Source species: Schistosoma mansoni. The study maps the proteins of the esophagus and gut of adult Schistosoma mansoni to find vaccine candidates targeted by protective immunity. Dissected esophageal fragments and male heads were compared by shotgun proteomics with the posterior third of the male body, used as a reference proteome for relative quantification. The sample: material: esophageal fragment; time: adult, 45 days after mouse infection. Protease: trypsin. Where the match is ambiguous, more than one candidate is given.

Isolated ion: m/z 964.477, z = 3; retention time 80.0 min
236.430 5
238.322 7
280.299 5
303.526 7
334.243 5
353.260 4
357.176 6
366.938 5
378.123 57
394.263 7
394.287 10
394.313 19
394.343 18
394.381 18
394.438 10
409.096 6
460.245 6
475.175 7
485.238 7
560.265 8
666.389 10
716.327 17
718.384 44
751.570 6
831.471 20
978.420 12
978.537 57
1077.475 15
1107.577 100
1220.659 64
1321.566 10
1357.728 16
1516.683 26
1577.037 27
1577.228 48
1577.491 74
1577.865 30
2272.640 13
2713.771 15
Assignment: C[+39.9949]PHPLQFDVQDLTHLEFISAASNLR
Confidence: 40%
Other candidates: other 60%
Measured neutral mass: 2890.409 Da
Assignments:
m/z 1107.577: y10
m/z 1220.659: y11
m/z 978.537: y9
m/z 378.123: b3
m/z 718.384: y7
m/z 1516.683: b13-H2O
m/z 831.471: y8
m/z 716.327: b6
m/z 1357.728: y12
m/z 1077.475: b9
m/z 978.420: b8
m/z 475.175: b4
m/z 357.176: int(QDL)